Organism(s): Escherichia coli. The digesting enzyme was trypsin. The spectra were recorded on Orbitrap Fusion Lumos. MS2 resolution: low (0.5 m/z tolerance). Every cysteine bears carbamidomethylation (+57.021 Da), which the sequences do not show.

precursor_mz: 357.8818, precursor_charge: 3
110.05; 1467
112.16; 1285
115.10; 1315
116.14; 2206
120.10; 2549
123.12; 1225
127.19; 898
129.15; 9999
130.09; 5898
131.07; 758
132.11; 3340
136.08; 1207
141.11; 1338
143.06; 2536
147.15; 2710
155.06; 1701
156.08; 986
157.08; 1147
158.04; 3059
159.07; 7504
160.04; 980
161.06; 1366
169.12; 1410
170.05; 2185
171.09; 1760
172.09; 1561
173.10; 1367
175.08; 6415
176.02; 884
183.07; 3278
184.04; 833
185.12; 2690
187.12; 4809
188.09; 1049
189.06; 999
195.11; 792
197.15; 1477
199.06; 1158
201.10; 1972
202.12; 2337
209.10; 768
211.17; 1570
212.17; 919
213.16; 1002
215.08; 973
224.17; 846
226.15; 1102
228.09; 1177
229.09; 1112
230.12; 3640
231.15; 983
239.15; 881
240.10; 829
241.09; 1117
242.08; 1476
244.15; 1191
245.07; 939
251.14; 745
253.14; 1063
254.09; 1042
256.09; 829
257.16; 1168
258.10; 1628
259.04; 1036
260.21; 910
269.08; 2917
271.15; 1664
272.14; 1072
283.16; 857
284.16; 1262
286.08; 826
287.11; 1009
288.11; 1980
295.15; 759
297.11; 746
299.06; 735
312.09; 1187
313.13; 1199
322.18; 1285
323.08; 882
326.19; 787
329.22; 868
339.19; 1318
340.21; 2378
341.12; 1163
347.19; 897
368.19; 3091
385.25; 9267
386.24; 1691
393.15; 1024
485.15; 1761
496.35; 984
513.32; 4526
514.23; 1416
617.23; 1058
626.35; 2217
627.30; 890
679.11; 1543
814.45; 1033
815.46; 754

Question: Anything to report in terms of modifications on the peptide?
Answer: No modification to report.

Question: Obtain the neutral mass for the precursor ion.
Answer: Evaluating 3 × (m/z − 1.00728) gives 1070.624 Da.

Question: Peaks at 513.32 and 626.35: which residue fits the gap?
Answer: The interval measures 113.03 and matches leucine or isoleucine (L/I), residue mass 113.08.

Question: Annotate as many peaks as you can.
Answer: y1+ 175.08, y2+ 288.11, y3+ 385.25, y4+ 513.32, y4++ 257.16, y5+ 626.35, y7+ 814.45, b2+ 258.10, y1-H2O+ 157.08, y1-NH3+ 158.04, y3-NH3+ 368.19, a2+ 230.12, y2-NH3+ or b5-H2O++ 271.15, W immonium 159.07, y3+ iso1 386.24, y4+ iso1 514.23, y5+ iso1 627.30

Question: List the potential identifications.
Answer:
1) AWSTIKPIR [0.99]

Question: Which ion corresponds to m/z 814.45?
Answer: Identity of m/z 814.45: y7+ - the last 7 residues (STIKPIR), charge 1+.

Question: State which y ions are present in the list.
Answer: y1, y2, y3, y4, y5 and y7.

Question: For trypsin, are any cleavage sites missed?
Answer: No missed sites.

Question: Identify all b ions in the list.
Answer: b2.